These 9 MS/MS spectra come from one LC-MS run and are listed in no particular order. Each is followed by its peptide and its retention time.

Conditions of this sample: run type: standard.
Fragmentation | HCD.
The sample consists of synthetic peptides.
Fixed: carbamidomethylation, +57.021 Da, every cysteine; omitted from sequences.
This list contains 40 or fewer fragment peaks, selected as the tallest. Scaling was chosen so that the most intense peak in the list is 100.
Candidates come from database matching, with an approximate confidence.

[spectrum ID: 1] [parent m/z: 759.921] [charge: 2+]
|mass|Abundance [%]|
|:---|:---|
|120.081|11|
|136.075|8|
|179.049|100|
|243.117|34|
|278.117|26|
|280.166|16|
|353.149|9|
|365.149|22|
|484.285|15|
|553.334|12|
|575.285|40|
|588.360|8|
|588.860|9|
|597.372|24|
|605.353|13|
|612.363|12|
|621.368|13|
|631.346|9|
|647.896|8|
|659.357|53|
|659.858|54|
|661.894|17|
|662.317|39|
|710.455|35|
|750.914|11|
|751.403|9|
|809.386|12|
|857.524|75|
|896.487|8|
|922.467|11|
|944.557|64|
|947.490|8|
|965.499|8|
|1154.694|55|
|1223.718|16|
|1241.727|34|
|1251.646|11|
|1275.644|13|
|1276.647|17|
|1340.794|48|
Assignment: DRVILLFSPISVC, 99%
Annotated peaks: 179.049 (y1 +C) | 278.117 (y2 +V) | 365.149 (y3 +S) | 575.285 (y5 +PI) | 662.317 (y6 +S) | 809.386 (y7 +F) | 922.467 (y8 +L) | 484.285 (b4) | 597.372 (b5 +L) | 710.455 (b6 +L) | 857.524 (b7 +F) | 944.557 (b8 +S) | 1154.694 (b10 +PI) | 1241.727 (b11 +S) | 621.368 (b11(2+)) | 1340.794 (b12 +V) | 1223.718 (b11-H2O) | 612.363 (b11-H2O(2+)) | 661.894 (b12-H2O(2+)) | 750.914 (prec-H2O(2+)) | 751.403 (prec-NH3(2+)) | 120.081 (imm(F))
tR = 58.4 min

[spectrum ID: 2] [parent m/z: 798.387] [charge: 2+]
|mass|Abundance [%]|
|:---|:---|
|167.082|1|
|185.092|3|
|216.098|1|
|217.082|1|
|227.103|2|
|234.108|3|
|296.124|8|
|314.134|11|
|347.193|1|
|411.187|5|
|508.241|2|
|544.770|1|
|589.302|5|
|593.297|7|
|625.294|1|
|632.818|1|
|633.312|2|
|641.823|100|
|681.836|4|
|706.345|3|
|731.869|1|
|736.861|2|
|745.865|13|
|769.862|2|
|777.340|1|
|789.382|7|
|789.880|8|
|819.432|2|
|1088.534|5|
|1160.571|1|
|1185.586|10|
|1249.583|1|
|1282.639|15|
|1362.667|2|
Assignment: PSEPPPGDRTSQLQS, 99%
Annotated peaks: 234.108 (y2 +QS) | 347.193 (y3 +L) | 819.432 (y7) | 1088.534 (y10 +PGD) | 544.770 (y10(2+)) | 1185.586 (y11 +P) | 593.297 (y11(2+)) | 1282.639 (y12 +P) | 641.823 (y12(2+)) | 706.345 (y13(2+) +E) | 185.092 (b2 +PS) | 314.134 (b3 +E) | 411.187 (b4 +P) | 508.241 (b5 +P) | 777.340 (b8 +PGD) | 1249.583 (b12) | 625.294 (b12(2+)) | 1362.667 (b13 +L) | 681.836 (b13(2+)) | 745.865 (b14(2+) +Q) | 216.098 (y2-H2O) | 217.082 (y2-NH3) | 632.818 (y12-H2O(2+)) | 633.312 (y12-NH3(2+)) | 167.082 (b2-H2O) | 296.124 (b3-H2O) | 736.861 (b14-H2O(2+)) | 789.382 (prec-H2O(2+)) | 789.880 (prec-NH3(2+)) | 227.103 (EP internal)
tR = 19.5 min

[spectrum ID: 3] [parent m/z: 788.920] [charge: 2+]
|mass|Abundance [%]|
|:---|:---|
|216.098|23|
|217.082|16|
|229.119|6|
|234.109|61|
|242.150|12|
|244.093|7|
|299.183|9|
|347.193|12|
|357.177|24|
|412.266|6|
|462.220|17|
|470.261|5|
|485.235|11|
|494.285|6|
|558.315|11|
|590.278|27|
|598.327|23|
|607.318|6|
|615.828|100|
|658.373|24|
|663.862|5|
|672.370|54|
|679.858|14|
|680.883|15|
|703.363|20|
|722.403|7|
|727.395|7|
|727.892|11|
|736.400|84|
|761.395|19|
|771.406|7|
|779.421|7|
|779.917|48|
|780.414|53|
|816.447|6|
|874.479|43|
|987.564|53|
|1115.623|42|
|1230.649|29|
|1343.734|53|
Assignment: AARLGEYLLQDLQS, 99%
Annotated peaks: 234.109 (y2 +QS) | 347.193 (y3 +L) | 462.220 (y4 +D) | 590.278 (y5 +Q) | 703.363 (y6 +L) | 816.447 (y7 +L) | 299.183 (b3 +AAR) | 412.266 (b4 +L) | 598.327 (b6 +GE) | 761.395 (b7 +Y) | 874.479 (b8 +L) | 987.564 (b9 +L) | 494.285 (b9(2+)) | 1115.623 (b10 +Q) | 558.315 (b10(2+)) | 1230.649 (b11 +D) | 615.828 (b11(2+)) | 1343.734 (b12 +L) | 672.370 (b12(2+)) | 736.400 (b13(2+) +Q) | 216.098 (y2-H2O) | 217.082 (y2-NH3) | 607.318 (b11-NH3(2+)) | 663.862 (b12-NH3(2+)) | 727.395 (b13-H2O(2+)) | 727.892 (b13-NH3(2+)) | 779.917 (prec-H2O(2+)) | 780.414 (prec-NH3(2+)) | 229.119 (DL internal) | 242.150 (LQ internal) | 244.093 (QD internal) | 357.177 (LQD internal) | 470.261 (LLQD internal) | 485.235 (QDLQ internal)
tR = 48.3 min

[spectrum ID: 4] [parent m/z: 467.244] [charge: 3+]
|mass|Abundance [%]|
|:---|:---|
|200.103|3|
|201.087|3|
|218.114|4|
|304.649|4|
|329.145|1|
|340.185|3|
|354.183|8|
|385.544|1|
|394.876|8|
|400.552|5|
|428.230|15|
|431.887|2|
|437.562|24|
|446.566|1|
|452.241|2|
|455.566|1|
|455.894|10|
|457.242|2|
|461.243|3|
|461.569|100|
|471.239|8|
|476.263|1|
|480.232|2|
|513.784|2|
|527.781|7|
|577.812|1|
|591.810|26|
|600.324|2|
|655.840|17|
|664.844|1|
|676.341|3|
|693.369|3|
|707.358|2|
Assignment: ADRHQVPHIQQA, 99%
Annotated peaks: 218.114 (y2 +QA) | 693.369 (y6) | 664.844 (y11(2+)) | 480.232 (b4) | 304.649 (b5(2+) +Q) | 707.358 (b6 +V) | 354.183 (b6(2+)) | 471.239 (b8(2+) +PH) | 527.781 (b9(2+) +I) | 591.810 (b10(2+) +Q) | 655.840 (b11(2+) +Q) | 200.103 (y2-H2O) | 201.087 (y2-NH3) | 329.145 (y3-NH3) | 676.341 (y6-NH3) | 452.241 (y8-NH3(2+)) | 461.243 (prec-H2O(3+)) | 461.569 (prec-NH3(3+)) | 476.263 (PHIQ internal)
tR = 17.9 min

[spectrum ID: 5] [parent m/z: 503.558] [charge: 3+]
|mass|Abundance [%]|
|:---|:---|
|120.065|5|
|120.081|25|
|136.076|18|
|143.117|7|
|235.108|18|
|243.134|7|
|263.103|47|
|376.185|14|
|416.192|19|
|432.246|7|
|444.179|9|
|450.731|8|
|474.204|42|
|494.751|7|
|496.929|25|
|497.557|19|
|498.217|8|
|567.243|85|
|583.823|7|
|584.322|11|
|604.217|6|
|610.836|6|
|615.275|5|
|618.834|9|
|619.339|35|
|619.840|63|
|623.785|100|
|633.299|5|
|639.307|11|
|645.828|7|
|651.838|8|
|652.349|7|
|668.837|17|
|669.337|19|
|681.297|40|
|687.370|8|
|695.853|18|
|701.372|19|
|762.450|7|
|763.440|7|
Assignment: FDLWNKTCSGGHS, 99%
Annotated peaks: 444.179 (y5) | 604.217 (y6 +C) | 474.204 (y9(2+) +NKT) | 567.243 (y10(2+) +W) | 623.785 (y11(2+) +L) | 416.192 (y11(3+)) | 681.297 (y12(2+) +D) | 263.103 (b2 +FD) | 376.185 (b3 +L) | 615.275 (y11-NH3(2+)) | 235.108 (a2) | 497.557 (prec-H2O(3+)) | 120.081 (imm(F))
tR = 33.2 min

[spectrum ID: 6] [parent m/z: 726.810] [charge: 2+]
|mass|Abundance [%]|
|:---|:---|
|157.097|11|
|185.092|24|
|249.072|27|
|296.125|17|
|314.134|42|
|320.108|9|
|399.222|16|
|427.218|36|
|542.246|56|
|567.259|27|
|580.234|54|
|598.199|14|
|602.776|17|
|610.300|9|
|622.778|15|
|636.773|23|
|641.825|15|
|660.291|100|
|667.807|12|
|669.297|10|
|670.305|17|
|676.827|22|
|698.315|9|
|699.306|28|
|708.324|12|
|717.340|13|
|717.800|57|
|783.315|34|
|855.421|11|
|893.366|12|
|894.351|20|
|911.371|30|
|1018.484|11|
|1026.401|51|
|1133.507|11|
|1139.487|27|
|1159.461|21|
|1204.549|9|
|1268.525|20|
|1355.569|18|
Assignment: PSELDQGKYDADD, 99%
Annotated peaks: 249.072 (y2 +DD) | 320.108 (y3 +A) | 598.199 (y5 +YD) | 783.315 (y7 +GK) | 911.371 (y8 +Q) | 1026.401 (y9 +D) | 1139.487 (y10 +L) | 1268.525 (y11 +E) | 1355.569 (y12 +S) | 185.092 (b2 +PS) | 314.134 (b3 +E) | 427.218 (b4 +L) | 542.246 (b5 +D) | 670.305 (b6 +Q) | 855.421 (b8 +GK) | 1018.484 (b9 +Y) | 1133.507 (b10 +D) | 567.259 (b10(2+)) | 1204.549 (b11 +A) | 602.776 (b11(2+)) | 660.291 (b12(2+) +D) | 893.366 (y8-H2O) | 894.351 (y8-NH3) | 296.125 (b3-H2O) | 157.097 (a2) | 399.222 (a4) | 717.800 (prec-H2O(2+))
tR = 24.8 min

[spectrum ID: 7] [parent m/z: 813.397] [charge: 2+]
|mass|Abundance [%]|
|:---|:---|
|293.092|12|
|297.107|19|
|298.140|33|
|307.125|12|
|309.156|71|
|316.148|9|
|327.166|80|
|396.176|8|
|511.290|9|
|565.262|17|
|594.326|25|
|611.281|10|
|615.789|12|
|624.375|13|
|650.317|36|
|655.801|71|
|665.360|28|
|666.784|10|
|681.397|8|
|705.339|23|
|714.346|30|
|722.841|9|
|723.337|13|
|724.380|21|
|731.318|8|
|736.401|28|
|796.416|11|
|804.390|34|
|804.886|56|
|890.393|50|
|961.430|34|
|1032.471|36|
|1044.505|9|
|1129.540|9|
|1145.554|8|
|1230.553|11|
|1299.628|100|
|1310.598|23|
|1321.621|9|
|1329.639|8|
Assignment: PTQPGLAAPSRAWNC, 99%
Annotated peaks: 293.092 (y2 +NC) | 890.393 (y7) | 961.430 (y8 +A) | 1032.471 (y9 +A) | 1145.554 (y10 +L) | 1299.628 (y12 +PG) | 650.317 (y12(2+)) | 714.346 (y13(2+) +Q) | 327.166 (b3 +PTQ) | 594.326 (b6 +PGL) | 665.360 (b7 +A) | 736.401 (b8 +A) | 724.380 (b14(2+)) | 705.339 (y13-H2O(2+)) | 309.156 (b3-H2O) | 804.390 (prec-H2O(2+)) | 804.886 (prec-NH3(2+))
tR = 32.1 min

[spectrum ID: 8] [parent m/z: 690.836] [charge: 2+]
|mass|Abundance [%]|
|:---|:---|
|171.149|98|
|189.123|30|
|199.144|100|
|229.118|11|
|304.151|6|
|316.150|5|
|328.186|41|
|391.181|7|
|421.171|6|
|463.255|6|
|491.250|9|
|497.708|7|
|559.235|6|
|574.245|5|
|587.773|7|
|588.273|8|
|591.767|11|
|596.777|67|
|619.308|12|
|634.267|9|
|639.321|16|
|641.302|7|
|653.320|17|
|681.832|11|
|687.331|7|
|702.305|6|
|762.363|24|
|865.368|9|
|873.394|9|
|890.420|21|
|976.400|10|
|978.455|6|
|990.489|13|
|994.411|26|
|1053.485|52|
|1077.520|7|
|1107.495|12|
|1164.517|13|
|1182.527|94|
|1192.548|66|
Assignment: VVEYQKGGESDLG, 99%
Annotated peaks: 189.123 (y2 +LG) | 304.151 (y3 +D) | 391.181 (y4 +S) | 634.267 (y7 +GGE) | 762.363 (y8 +K) | 890.420 (y9 +Q) | 1053.485 (y10 +Y) | 1182.527 (y11 +E) | 591.767 (y11(2+)) | 641.302 (y12(2+) +V) | 199.144 (b2 +VV) | 328.186 (b3 +E) | 491.250 (b4 +Y) | 619.308 (b5 +Q) | 990.489 (b9) | 1077.520 (b10 +S) | 1192.548 (b11 +D) | 596.777 (b11(2+)) | 653.320 (b12(2+) +L) | 559.235 (y6-H2O) | 873.394 (y9-NH3) | 1164.517 (y11-H2O) | 587.773 (b11-H2O(2+)) | 171.149 (a2) | 463.255 (a4) | 681.832 (prec-H2O(2+)) | 229.118 (VE internal) | 316.150 (SDL internal) | 421.171 (EYQ internal) | 588.273 (b11-H2O(2+) M+1)
tR = 23.9 min

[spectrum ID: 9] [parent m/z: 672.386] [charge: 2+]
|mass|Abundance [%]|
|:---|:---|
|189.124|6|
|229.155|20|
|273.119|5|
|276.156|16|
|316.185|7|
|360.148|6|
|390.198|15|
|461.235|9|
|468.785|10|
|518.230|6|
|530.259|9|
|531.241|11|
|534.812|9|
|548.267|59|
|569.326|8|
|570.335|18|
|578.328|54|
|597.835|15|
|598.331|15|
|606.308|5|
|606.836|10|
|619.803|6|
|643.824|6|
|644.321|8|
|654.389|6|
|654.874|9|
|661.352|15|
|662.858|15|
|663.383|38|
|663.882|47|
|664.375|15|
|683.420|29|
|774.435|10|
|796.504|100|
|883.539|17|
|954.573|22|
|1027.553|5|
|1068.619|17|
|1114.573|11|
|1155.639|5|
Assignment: RNVSLLISANSGL, 99%
Annotated peaks: 189.124 (y2 +GL) | 276.156 (y3 +S) | 390.198 (y4 +N) | 461.235 (y5 +A) | 548.267 (y6 +S) | 661.352 (y7 +I) | 774.435 (y8 +L) | 570.335 (b5) | 683.420 (b6 +L) | 796.504 (b7 +I) | 883.539 (b8 +S) | 954.573 (b9 +A) | 1068.619 (b10 +N) | 534.812 (b10(2+)) | 1155.639 (b11 +S) | 578.328 (b11(2+)) | 606.836 (b12(2+) +G) | 530.259 (y6-H2O) | 531.241 (y6-NH3) | 644.321 (y7-NH3) | 468.785 (b9-H2O(2+)) | 569.326 (b11-H2O(2+)) | 597.835 (b12-H2O(2+)) | 598.331 (b12-NH3(2+)) | 663.383 (prec-H2O(2+)) | 273.119 (SAN internal) | 360.148 (SANS internal) | 663.882 (prec-H2O(2+) M+1)
tR = 43.5 min